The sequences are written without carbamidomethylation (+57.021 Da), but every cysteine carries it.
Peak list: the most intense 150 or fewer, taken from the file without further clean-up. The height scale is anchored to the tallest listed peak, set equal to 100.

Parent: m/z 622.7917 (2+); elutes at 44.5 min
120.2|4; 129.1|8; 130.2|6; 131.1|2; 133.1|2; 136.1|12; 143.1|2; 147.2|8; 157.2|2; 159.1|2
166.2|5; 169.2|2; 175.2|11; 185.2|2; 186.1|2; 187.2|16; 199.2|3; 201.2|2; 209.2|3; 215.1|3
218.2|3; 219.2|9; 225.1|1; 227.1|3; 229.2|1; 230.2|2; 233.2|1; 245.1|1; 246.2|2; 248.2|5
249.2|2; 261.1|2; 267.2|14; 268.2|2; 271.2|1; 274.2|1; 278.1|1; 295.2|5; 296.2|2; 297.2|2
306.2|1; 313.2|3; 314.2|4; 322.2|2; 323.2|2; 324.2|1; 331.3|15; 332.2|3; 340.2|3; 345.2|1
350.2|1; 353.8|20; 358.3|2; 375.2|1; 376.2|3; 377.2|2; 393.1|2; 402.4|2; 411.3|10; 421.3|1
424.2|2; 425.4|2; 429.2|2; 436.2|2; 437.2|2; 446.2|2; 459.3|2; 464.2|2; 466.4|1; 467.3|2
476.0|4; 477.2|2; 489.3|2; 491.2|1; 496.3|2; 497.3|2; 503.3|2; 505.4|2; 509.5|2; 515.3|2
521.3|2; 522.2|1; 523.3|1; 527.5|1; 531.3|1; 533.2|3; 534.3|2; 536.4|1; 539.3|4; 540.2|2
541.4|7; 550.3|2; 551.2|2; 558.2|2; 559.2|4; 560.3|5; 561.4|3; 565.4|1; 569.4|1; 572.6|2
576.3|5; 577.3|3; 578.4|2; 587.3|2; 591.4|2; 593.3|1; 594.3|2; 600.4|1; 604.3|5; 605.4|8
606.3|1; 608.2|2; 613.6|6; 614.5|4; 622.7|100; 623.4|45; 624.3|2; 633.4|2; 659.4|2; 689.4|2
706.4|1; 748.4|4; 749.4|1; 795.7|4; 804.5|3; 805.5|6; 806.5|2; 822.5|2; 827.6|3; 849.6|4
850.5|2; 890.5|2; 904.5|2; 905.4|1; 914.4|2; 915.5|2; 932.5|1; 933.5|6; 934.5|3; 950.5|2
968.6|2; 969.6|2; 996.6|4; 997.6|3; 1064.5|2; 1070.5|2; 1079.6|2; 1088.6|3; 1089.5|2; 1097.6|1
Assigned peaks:
y(1): 175.2
y(2): 331.3
y(3): 446.2
y(4): 593.3
y(5): 706.4
y(5)²⁺: 353.8
y(6)²⁺: 411.3
y(7): 950.5
y(7)²⁺: 476.0
y(8)²⁺: 541.4
b(2): 295.2
b(3): 424.2
b(4): 539.3
b(7): 914.4
b(8): 1070.5
y(1)-H2O: 157.2
y(2)-H2O: 313.2
y(2)-NH3: 314.2
y(7)-H2O: 932.5
b(4)-H2O: 521.3
a(2): 267.2
imm(F): 120.2
Interpretation: YMEDLFDRR [very strong, 99%]
Formula: C54H81N15O17S | Calculated mass: 1243.5656 Da | Matched intensity: 20% | Cleavages seen: 8 of 8 | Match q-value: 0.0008 | From protein: Prolyl endopeptidase-like (Tb07.26A24.30, Q57XB0) | Residues: 64-72 | Organism: Trypanosoma brucei | Precursor neutral mass: 1243.569 Da | Stretches of unproven order: none

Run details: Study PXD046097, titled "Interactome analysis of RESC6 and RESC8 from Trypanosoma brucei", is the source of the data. Species: Trypanosoma brucei. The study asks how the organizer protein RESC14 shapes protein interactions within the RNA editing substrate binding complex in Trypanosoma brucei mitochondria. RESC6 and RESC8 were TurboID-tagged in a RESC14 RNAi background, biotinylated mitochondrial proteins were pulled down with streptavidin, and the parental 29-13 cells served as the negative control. Experimental condition: strain: procyclic form 29-13; material: mitochondrial extract; extract: streptavidin pulldown of biotinylated proteins; genotype: RESC6-TurboID, RESC14 RNAi. Protein digestion was performed with trypsin. Instrument: Orbitrap Fusion Lumos, HCD. The fragment scans are low resolution (about ±0.5 m/z).